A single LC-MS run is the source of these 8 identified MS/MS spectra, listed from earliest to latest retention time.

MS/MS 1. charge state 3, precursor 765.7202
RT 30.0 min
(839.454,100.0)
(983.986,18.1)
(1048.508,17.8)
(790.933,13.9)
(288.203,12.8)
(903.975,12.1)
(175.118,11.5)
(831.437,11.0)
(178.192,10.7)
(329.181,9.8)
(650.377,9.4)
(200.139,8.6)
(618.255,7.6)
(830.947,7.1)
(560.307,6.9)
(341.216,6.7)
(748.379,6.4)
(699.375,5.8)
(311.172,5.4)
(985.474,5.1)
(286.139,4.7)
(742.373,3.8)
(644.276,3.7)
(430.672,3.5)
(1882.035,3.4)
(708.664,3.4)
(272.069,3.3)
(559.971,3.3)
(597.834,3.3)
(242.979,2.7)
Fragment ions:
175.118,y1+
288.203,y2+
699.375,y6+
790.933,y16++
839.454,y17++
903.975,y18++
983.986,y19++
1048.508,y20++
200.139,b2+
329.181,b3+
618.255,b5+
830.947,y17-NH3++
311.172,b3-H2O+
Best candidate: AKEC[+57.0215]EPPSAGAAVTARPGQEIR
Reliability: 0.90
Next best: -
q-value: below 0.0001

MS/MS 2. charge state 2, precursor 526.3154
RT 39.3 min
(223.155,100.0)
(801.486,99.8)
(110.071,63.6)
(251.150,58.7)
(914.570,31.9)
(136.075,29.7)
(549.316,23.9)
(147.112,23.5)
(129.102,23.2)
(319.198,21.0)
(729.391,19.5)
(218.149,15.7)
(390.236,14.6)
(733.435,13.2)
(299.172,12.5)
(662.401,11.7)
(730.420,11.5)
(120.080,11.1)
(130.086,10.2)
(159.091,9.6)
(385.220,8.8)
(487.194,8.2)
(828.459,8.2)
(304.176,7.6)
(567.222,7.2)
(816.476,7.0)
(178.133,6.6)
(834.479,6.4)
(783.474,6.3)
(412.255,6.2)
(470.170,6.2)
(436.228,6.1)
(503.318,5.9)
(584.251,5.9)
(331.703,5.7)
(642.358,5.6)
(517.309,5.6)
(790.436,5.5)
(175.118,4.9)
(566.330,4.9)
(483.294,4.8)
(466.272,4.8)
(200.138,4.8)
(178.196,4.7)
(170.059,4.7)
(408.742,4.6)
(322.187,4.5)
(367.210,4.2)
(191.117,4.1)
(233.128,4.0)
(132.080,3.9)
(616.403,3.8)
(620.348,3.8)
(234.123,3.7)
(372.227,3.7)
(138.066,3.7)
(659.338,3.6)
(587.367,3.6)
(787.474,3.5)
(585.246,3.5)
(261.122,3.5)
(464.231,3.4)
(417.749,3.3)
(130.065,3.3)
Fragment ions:
147.112,y1+
218.149,y2+
319.198,y3+
390.236,y4+
503.318,y5+
616.403,y6+
801.486,y8+
914.570,y9+
251.150,b2+
322.187,b3+
436.228,b4+
549.316,b5+
662.401,b6+
331.703,b6++
733.435,b7+
834.479,b8+
417.749,b8++
129.102,y1-H2O+
130.086,y1-NH3+
200.138,y2-H2O+
372.227,y4-H2O+
783.474,y8-H2O+
304.176,b3-H2O+
816.476,b8-H2O+
408.742,b8-H2O++
223.155,a2+
517.309,prec-H2O++
299.172,int IAN
412.255,int IANL
110.071,imm. H
Best candidate: HIANLLATAK
Reliability: 0.99
Next best: -
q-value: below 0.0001

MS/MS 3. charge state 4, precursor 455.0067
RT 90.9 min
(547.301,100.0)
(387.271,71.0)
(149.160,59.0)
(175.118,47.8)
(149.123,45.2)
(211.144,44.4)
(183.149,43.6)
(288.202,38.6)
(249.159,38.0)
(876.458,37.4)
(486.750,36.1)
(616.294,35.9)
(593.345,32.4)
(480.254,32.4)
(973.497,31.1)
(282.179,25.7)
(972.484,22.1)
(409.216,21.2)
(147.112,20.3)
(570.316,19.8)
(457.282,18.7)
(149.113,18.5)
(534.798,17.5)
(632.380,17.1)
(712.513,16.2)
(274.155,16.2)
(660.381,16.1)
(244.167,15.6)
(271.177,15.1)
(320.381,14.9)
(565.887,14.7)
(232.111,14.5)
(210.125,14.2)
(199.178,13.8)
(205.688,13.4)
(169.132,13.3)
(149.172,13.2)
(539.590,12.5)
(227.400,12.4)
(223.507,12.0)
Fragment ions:
175.118,y1+
288.202,y2+
387.271,y3+
547.301,y4+
274.155,y4++
660.381,y5+
876.458,b8+
973.497,b9+
271.177,y2-NH3+
534.798,b10-H2O++
570.316,b11-H2O++
282.179,int PLA
Best candidate: EDPLKGHVPLALC[+57.0215]VLR
Reliability: 0.90
Next best: -
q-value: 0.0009

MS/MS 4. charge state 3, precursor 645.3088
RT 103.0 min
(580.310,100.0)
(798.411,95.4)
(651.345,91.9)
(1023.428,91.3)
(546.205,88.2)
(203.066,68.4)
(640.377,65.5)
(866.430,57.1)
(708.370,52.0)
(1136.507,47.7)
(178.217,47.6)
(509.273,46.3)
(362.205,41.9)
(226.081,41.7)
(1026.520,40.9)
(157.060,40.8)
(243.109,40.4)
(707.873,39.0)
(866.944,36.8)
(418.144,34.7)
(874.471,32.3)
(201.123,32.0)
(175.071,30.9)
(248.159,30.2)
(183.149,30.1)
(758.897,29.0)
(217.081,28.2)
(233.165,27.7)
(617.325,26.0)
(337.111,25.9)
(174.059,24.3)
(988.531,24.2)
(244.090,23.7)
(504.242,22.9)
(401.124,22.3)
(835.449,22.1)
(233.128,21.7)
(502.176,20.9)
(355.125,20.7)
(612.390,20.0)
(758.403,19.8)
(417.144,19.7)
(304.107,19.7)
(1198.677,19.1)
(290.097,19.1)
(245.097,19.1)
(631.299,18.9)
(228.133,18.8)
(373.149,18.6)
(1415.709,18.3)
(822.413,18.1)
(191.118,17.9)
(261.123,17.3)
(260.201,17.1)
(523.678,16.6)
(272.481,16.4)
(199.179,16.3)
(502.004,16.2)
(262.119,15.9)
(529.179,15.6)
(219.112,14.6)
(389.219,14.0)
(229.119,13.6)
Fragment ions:
248.159,y2+
362.205,y3+
509.273,y4+
580.310,y5+
651.345,y6+
798.411,y7+
1026.520,y9+
707.873,y12++
758.403,y13++
866.430,y15++
203.066,b2+
290.097,b3+
1023.428,b9+
1136.507,b10+
401.124,b4-H2O+
502.176,b5-H2O+
175.071,a2+
191.118,int FA-CO
201.123,int DI-CO
217.081,int SE
219.112,int FA
229.119,int DI
233.128,int PY-CO
261.123,int PY
262.119,int FN
389.219,int PYK
504.242,int PYKD
617.325,int PYKDI
708.370,y12++ 13C
Best candidate: SDSETPYKDIFAAFNTK
Reliability: 0.99
Next best: -
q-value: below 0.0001

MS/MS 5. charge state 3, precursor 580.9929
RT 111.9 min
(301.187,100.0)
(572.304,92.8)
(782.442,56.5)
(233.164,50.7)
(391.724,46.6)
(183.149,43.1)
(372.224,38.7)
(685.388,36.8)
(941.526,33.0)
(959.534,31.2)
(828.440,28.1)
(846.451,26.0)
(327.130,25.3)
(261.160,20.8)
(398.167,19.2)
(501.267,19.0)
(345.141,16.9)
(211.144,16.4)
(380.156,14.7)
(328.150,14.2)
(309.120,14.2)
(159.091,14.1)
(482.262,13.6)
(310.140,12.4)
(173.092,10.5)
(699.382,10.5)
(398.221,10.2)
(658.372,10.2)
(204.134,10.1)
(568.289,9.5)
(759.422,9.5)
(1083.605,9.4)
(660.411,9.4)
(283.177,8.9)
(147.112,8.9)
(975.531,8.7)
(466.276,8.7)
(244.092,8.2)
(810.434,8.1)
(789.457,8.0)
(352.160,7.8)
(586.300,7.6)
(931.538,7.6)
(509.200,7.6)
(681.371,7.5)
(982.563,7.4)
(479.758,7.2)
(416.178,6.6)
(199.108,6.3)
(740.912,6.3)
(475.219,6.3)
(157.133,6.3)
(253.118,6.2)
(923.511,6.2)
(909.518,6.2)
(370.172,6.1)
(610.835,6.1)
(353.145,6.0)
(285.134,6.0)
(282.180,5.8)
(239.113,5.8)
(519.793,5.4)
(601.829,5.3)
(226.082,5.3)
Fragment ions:
147.112,y1+
204.134,y2+
301.187,y3+
372.224,y4+
501.267,y5+
572.304,y6+
685.388,y7+
782.442,y8+
391.724,y8++
982.563,y10+
1083.605,y11+
610.835,y12++
740.912,y14++
261.160,b2+
658.372,b5+
759.422,b6+
846.451,b7+
959.534,b8+
283.177,y3-H2O+
601.829,y12-H2O++
828.440,b7-H2O+
941.526,b8-H2O+
519.793,b9-H2O++
233.164,a2+
931.538,a8+
183.149,int LP-CO
211.144,int LP
239.113,int HT
282.180,int PIA
285.134,int FH
398.221,int LFH
482.262,int PIAEA
Best candidate: LFLFHTSLPIAEAPGK
Reliability: 0.99
Next best: -
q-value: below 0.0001

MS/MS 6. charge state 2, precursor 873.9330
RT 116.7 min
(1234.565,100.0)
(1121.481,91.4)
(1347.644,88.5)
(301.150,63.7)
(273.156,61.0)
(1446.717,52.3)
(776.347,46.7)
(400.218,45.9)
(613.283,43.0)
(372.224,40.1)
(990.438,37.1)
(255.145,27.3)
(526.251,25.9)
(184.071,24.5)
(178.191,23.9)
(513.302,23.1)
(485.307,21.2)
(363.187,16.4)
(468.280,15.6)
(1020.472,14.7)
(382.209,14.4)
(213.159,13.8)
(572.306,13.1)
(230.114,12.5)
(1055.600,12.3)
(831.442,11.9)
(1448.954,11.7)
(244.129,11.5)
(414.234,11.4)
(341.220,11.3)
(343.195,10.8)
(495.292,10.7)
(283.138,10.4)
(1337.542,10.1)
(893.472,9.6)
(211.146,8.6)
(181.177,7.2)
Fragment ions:
363.187,y3+
526.251,y4+
613.283,y5+
776.347,y6+
990.438,y8+
1121.481,y9+
1234.565,y10+
1347.644,y11+
1446.717,y12+
301.150,b4+
400.218,b5+
513.302,b6+
184.071,b3-H2O+
283.138,b4-H2O+
382.209,b5-H2O+
495.292,b6-H2O+
273.156,a4+
372.224,a5+
485.307,a6+
213.159,int VI
244.129,int SGV
343.195,int SGVV
Best candidate: GSGVVIIMDVYSYSEK
Reliability: 0.99
Next best: -
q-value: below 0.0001

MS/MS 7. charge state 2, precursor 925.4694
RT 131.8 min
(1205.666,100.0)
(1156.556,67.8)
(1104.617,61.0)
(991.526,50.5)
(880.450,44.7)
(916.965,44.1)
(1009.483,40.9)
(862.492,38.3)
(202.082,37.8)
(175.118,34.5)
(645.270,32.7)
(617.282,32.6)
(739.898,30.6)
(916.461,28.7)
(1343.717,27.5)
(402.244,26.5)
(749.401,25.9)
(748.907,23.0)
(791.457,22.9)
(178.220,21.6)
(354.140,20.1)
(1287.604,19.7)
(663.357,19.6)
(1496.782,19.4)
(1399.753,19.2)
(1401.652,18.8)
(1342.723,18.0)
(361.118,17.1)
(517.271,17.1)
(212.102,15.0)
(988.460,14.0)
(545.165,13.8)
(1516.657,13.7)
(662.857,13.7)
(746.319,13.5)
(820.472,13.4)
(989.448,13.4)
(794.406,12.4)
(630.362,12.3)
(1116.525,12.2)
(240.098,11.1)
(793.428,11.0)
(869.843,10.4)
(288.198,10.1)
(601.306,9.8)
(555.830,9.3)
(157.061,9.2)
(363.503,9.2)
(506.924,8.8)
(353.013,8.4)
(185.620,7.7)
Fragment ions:
175.118,y1+
288.198,y2+
791.457,y6+
862.492,y7+
991.526,y8+
1104.617,y9+
1205.666,y10+
1342.723,y11+
1399.753,y12+
1496.782,y13+
748.907,y13++
240.098,b2+
354.140,b3+
645.270,b6+
746.319,b7+
988.460,b9+
1116.525,b11+
662.857,y11-H2O++
663.357,y11-NH3++
739.898,y13-H2O++
212.102,a2+
617.282,a6+
916.461,prec-H2O++
916.965,prec-NH3++
1343.717,y11+ 13C
Best candidate: [-17.0265]-QQNPGHTLEAGWFLLR
Reliability: 0.99
Next best: -
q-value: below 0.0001

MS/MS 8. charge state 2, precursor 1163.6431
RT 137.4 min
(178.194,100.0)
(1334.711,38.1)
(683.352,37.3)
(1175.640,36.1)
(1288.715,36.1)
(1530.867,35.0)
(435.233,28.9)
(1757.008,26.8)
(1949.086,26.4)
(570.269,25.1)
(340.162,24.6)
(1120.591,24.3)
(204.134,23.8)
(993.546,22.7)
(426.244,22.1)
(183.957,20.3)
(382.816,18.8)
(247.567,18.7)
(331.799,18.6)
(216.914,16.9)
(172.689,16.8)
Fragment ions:
435.233,y3+
1175.640,y10+
1288.715,y11+
1530.867,y13+
1757.008,y15+
340.162,b3+
570.269,b5+
683.352,b6+
Best candidate: TTHMVLLEIIKEEGLLAPYR
Reliability: 0.90
Next best: -
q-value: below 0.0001

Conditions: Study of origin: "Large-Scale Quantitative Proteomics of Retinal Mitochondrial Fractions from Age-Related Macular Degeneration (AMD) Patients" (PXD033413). Origin (species): Homo sapiens. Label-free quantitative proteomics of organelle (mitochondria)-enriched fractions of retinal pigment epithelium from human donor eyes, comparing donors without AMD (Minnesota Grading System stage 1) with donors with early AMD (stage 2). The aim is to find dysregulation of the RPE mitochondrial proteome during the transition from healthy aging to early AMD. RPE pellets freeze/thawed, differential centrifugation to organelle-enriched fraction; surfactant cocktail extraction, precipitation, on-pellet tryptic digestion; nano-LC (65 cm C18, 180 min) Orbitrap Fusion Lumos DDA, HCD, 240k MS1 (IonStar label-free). Recorded for this sample: material: retinal pigment epithelium, organelle-enriched fraction; clinical group: no AMD (Minnesota Grading System stage 1). Digestion protease: trypsin. The mass spectrometer was Orbitrap Fusion Lumos.